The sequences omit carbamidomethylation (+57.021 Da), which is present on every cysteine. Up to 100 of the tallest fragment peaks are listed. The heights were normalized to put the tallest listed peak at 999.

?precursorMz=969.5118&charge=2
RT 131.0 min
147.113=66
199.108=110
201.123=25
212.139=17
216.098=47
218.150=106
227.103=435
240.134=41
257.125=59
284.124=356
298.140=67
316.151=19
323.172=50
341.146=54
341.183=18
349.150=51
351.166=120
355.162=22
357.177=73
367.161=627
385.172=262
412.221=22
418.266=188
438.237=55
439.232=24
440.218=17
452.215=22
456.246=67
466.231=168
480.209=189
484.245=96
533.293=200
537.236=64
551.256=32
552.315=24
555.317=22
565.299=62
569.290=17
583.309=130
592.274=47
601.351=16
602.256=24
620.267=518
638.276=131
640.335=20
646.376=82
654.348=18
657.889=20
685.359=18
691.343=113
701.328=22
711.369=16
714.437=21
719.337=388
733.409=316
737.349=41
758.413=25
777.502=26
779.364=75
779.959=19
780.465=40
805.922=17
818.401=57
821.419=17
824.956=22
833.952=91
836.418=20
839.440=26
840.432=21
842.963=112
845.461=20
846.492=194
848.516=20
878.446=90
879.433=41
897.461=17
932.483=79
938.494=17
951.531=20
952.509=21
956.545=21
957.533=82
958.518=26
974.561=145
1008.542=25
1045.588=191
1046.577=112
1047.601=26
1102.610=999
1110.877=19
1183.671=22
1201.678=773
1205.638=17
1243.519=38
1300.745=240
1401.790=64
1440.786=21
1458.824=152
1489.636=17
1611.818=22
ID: [-17.0265]-QAAPEGTVVGAQISIDSLAK
Estimated confidence: 99%
Modifications: cyclisation to pyroglutamate on the N-terminus
Precursor mass error: -0.8 ppm
Organism: Bdellovibrio bacteriovorus
Order not shown by the fragments: Q1-A3, S17-L18
Interpreted peaks:
147.113: y1
199.108: PE-CO internal
201.123: y2-NH3
218.150: y2
227.103: PE internal
240.134: AAP internal
257.125: GAQ internal
284.124: PEG internal
298.140: APE internal
316.151: SID internal
323.172: a4
351.166: b4
355.162: APEG internal
385.172: PEGT internal
418.266: y4
452.215: a5
480.209: b5
533.293: y5
537.236: b6
583.309: PEGTVV internal
620.267: b7-H2O
638.276: b7
646.376: y6
719.337: b8-H2O
733.409: y7
737.349: b8
818.401: b9-H2O
833.952: y17-H2O^2
836.418: b9
842.963: y17^2
846.492: y8
956.545: y9-H2O
957.533: y9-NH3
974.561: y9
1045.588: y10
1102.610: y11
1183.671: y12-H2O
1201.678: y12
1300.745: y13
1401.790: y14
1458.824: y15

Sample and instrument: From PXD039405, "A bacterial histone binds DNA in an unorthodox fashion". The sample: organism: Bdellovibrio bacteriovorus; material: cells; extract: whole cell extract; method: Q Exactive, HCD, 120 min gradient. Cleaved with trypsin. Ion dissociation was performed by HCD.